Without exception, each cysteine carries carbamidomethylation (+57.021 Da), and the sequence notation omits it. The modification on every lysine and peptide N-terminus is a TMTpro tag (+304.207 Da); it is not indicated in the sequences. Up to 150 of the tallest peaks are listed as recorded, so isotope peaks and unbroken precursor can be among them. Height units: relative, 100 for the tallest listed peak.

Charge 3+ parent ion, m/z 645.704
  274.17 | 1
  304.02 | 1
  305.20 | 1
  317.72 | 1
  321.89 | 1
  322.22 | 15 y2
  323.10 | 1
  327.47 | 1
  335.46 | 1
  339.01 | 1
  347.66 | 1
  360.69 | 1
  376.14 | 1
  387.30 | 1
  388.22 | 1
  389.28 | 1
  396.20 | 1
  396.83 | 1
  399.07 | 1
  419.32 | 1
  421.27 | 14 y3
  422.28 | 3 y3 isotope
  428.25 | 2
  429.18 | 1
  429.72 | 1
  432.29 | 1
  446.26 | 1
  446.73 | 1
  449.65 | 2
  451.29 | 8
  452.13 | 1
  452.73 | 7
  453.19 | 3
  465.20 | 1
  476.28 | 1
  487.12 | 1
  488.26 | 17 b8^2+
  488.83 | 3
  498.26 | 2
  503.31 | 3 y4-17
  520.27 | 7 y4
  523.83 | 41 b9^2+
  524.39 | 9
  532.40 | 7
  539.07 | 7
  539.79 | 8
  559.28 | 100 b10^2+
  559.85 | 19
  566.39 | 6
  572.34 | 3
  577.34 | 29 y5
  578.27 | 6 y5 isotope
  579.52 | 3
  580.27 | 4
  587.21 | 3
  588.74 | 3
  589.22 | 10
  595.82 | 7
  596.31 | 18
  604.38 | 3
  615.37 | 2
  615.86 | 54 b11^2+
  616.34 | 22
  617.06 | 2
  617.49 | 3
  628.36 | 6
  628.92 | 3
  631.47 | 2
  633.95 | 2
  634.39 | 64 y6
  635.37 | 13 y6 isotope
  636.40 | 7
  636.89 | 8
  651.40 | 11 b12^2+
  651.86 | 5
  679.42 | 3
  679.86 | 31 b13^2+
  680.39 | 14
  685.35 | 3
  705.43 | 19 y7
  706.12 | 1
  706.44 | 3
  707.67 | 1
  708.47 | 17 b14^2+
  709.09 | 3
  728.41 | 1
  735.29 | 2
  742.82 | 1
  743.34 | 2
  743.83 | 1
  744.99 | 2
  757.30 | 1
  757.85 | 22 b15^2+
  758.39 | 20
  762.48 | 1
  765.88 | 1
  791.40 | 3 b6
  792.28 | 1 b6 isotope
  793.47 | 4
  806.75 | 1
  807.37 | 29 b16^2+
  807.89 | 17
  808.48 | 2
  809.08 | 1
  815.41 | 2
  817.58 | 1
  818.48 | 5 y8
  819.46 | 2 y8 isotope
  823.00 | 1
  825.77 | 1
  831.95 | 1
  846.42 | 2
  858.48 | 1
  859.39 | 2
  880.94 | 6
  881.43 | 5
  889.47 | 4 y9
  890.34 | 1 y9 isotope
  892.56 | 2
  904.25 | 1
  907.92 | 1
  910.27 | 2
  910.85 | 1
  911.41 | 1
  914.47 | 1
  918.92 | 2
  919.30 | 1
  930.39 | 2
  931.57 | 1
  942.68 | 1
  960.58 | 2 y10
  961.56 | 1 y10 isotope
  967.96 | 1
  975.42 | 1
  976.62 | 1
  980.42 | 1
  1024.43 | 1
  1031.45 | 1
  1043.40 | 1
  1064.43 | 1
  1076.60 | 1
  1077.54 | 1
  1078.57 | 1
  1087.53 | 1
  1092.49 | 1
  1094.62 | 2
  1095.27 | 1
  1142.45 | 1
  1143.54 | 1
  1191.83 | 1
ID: AASDAALAAALAGGVVFR
Match confidence: 0.99
Modifications: only the fixed ones; Chemical formula: C80[13C]7H144N22[15N]2O25; Calculated mass: 1934.0910 Da; Bond coverage: 10 of 17; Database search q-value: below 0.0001; Observed mass: 1934.090 Da; Order not shown by the fragments: A1-A6, L7-A8, F17-R18

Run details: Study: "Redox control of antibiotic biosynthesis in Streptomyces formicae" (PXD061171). Sample organism: Streptomyces formicae. The sample: material: whole-cell biomass; medium: SFM agar; time: 5 days growth. Proteolysis: trypsin. Acquired on Orbitrap Eclipse with CID. The fragment scans are low resolution (about ±0.5 m/z).